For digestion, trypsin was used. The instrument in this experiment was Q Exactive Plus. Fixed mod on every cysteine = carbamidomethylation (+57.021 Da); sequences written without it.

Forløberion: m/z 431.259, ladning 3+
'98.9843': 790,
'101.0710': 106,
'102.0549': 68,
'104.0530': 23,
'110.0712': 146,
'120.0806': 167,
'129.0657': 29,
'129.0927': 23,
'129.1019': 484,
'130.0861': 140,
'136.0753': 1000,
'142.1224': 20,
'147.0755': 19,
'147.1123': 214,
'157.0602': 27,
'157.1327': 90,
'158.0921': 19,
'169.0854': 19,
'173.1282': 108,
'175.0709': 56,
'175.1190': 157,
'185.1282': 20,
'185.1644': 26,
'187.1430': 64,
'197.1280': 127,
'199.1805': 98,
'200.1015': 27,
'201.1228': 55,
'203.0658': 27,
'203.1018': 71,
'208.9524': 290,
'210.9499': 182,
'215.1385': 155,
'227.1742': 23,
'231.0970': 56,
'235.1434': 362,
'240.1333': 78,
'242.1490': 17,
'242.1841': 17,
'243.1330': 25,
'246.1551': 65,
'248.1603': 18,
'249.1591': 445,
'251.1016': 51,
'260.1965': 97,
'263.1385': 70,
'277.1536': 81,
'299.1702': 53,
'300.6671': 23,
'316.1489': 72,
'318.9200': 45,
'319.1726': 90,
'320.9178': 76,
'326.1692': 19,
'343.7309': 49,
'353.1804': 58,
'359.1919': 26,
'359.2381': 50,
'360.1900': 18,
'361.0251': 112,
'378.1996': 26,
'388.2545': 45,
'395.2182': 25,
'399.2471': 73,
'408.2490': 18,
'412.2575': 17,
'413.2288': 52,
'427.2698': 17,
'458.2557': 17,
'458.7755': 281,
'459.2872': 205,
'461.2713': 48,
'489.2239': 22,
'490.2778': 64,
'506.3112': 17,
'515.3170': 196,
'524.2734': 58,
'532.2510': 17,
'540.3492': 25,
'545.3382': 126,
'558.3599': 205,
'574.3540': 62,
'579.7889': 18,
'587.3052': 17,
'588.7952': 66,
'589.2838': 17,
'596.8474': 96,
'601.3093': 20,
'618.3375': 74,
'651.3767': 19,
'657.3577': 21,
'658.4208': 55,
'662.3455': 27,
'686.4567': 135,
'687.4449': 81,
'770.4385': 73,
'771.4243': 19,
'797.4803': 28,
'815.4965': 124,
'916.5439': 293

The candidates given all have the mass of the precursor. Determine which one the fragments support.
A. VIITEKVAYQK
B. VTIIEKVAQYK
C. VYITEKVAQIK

C - VYITEKVAQIK.

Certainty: confident
Fragment annotation: 136.0753 [imm. Y], 129.1019 [y1-H2O], 235.1434 [a2], 916.5439 [y8], 458.7755 [y8++], 147.1123 [y1], 459.2872 [y4], 558.3599 [y5], 515.3170 [y9++], 130.0861 [y1-NH3], 686.4567 [y6], 815.4965 [y7], 101.0710 [imm. Q], 260.1965 [y2], 596.8474 [y10++], 399.2471 [y7-H2O++], 263.1385 [b2], 102.0549 [imm. E], 299.1702 [VAQ internal], 343.7309 [y6++], 388.2545 [y3], 797.4803 [y7-H2O], 378.1996 [YIT internal], 359.1919 [b6-NH3++], 360.1900 [YIT-H2O internal], 408.2490 [y7++], 242.1841 [y2-H2O], 506.3112 [y9-H2O++], 412.2575 [VAQI internal]